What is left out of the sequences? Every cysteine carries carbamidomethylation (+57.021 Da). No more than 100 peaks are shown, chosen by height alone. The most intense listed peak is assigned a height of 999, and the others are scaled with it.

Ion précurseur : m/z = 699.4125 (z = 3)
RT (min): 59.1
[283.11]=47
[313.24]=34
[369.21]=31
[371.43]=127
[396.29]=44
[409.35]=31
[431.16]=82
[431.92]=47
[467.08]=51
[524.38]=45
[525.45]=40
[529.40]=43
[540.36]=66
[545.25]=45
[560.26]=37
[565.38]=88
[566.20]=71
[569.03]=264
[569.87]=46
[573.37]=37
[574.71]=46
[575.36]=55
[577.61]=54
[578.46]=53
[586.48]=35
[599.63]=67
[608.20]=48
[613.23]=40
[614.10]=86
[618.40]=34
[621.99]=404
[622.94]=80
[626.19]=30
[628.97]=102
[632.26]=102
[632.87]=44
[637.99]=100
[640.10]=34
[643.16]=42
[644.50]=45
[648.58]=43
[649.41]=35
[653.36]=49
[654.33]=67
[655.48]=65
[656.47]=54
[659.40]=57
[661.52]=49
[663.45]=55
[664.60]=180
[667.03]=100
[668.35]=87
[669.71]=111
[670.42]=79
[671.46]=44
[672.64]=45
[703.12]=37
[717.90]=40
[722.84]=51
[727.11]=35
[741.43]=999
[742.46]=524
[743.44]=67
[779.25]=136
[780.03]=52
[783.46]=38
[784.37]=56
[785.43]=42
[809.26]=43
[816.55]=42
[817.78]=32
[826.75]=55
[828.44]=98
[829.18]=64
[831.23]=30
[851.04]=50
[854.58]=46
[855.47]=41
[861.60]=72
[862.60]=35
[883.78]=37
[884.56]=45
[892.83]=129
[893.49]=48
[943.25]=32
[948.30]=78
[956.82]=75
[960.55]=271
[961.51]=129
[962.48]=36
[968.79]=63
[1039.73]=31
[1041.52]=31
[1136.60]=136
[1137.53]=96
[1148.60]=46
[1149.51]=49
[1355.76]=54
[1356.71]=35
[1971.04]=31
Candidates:
1) ALQQVIAHVPANIPVVLDAK: 99%
Formula: C96H162N26O26
Mass error: +0.1 ppm
Share of listed intensity explained: 53%
Bonds covered: 12 of 19
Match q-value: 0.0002
Precursor neutral mass: 2095.216 Da
Matched peaks:
313.24,b3
371.43,y7++
431.16,b8++
529.40,b10++
540.36,b5
545.25,y5
569.03,y11++
618.40,y12++
621.99,b12++
632.26,y18-H2O+++
637.99,y18+++
644.50,y6
653.36,b6
727.11,b14++
741.43,y7
742.46,y7 iso1
779.25,y15++
828.44,y16++
854.58,y8
861.60,b8
862.60,b8 iso1
892.83,y17++
956.82,y18++
960.55,b9
961.51,b9 iso1
1136.60,y11
1137.53,y11 iso1
1355.76,b13
1356.71,b13 iso1

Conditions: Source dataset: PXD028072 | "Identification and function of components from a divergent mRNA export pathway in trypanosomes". The biological material was derived from Trypanosoma cruzi Dm28c. Affinity-purified proteins were run into 4–12% NuPAGE gel, silver-stained, excised and digested in-gel with trypsin; peptides were analysed by nano LC-MS/MS on C18 with an Orbitrap (data-dependent CID). Proteins were subjected to digestion with trypsin. The measurements were made on LTQ Orbitrap XL ETD. Expect fragment mass errors of up to 0.5 m/z.